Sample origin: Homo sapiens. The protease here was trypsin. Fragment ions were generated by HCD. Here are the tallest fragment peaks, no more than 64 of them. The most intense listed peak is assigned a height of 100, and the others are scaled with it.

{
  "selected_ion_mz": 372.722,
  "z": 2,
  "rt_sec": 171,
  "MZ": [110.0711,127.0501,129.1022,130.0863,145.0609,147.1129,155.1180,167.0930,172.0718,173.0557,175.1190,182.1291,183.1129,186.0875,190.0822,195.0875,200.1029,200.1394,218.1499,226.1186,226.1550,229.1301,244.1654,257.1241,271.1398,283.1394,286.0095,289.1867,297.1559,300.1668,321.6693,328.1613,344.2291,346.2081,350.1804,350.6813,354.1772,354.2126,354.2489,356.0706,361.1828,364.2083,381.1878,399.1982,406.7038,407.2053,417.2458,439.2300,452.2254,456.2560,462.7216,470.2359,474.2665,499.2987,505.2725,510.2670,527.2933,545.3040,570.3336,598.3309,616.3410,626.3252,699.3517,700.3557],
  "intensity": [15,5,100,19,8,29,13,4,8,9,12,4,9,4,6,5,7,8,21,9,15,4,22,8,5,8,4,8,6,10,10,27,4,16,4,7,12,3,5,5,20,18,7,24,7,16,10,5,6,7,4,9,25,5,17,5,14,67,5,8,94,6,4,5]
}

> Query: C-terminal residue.
Lysine, K.

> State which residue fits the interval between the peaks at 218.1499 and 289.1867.
The gap equals 71.0368 and corresponds to alanine (A), which has a residue mass of 71.0371.

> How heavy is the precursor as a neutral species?
Computed: 743.429 Da. Method: (m/z − 1.00728) × 2.

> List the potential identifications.
1. KAAGAGAAK 0.99

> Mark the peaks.
y1-H2O 129.1022
y1-NH3 130.0863
y1 147.1129
b2-H2O 182.1291
b2-NH3 183.1129
GAG internal 186.0875
AAG internal 200.1029
b2 200.1394
y2 218.1499
AGAG internal 257.1241
AAGA internal 271.1398
y3 289.1867
y4 346.2081
prec-NH3 2+ 364.2083
y5 417.2458
b6-NH3 439.2300
b6 456.2560
y6 474.2665
a7 499.2987
b7-NH3 510.2670
b7 527.2933
y7 545.3040
a8 570.3336
b8 598.3309
y8 616.3410

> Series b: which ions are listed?
b2, b6, b7 and b8.

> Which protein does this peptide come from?
Histone H1.5 (H1-5, P16401), residues 27 to 35.

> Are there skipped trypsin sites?
Cleavage did not occur after K1; the total is 1.

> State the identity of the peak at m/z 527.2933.
The peak at m/z 527.2933 belongs to b7, i.e. the first 7 residues (KAAGAGA), charge 1+.